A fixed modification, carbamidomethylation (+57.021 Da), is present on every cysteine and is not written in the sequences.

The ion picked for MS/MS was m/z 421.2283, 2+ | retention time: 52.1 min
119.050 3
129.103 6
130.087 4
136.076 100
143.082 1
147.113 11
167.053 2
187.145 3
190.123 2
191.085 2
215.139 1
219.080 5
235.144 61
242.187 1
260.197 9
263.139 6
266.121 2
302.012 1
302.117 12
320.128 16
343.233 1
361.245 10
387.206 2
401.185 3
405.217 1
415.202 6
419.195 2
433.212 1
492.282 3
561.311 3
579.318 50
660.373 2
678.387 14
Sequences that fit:
- YVSMTIK | 99%
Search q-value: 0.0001; Protein match: Myomesin-2 (MYOM2, P54296); Protein positions: 1400-1406; Neutral mass: 840.442 Da; Stretches of unproven order: none
Marked peaks:
y1: 147.113
y2: 260.197
y3: 361.245
y4: 492.282
y5: 579.318
y6: 678.387
b2: 263.139
y1-H2O: 129.103
y1-NH3: 130.087
y2-H2O: 242.187
y3-H2O: 343.233
y5-H2O: 561.311
y6-H2O: 660.373
a2: 235.144
int(TI-CO): 187.145
int(SM-CO): 191.085
int(TI): 215.139
int(SM): 219.080
int(SMT-H2O): 302.117
int(SMT): 320.128
int(VSMT): 419.195
int(SMTI): 433.212
Y immonium: 136.076

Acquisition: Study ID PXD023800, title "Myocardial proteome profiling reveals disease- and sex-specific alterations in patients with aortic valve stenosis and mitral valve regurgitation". Species sampled: Homo sapiens. The enzyme used for digestion was trypsin. Which fragmentation method? HCD.